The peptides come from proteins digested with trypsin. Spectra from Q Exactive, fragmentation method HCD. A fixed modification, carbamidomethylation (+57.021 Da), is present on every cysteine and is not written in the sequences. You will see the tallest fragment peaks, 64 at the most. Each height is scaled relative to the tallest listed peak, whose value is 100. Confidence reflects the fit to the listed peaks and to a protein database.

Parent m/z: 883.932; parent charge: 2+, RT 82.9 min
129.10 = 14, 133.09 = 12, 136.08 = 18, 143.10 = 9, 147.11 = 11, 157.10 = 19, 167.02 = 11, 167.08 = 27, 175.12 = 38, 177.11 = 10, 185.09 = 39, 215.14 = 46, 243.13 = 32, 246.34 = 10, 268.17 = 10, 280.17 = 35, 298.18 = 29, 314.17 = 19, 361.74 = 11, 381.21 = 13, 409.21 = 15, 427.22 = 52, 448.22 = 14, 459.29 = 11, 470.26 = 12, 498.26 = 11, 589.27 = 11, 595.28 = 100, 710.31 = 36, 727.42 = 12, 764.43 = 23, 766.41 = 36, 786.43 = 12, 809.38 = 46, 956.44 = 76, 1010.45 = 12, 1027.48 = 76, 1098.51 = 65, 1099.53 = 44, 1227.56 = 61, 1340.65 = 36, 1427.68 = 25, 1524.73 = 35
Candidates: {"IEPSLEAAFVDFGSER": "99%"}
Mods: none; Chemical formula: C79H119N19O27; Calculated monoisotopic mass: 1765.8523 Da; Matched intensity: 77%; Cleavages seen: 12 of 15; Order not shown by the fragments: I1-E2, G13-E15
Peaks accounted for: {"y1": 175.12, "y4": 448.22, "y5": 595.28, "y6": 710.31, "y7": 809.38, "y8": 956.44, "y9": 1027.48, "y10": 1098.51, "y11": 1227.56, "y12": 1340.65, "y13": 1427.68, "y14": 1524.73, "b2": 243.13, "b4": 427.22, "y9-NH3": 1010.45, "b4-H2O": 409.21, "a2": 215.14, "internal PS-CO": 157.10, "internal PS-H2O": 167.08, "internal PS": 185.09, "internal PSL-H2O": 280.17, "internal PSL": 298.18, "internal LEA": 314.17, "internal PSLEA": 498.26}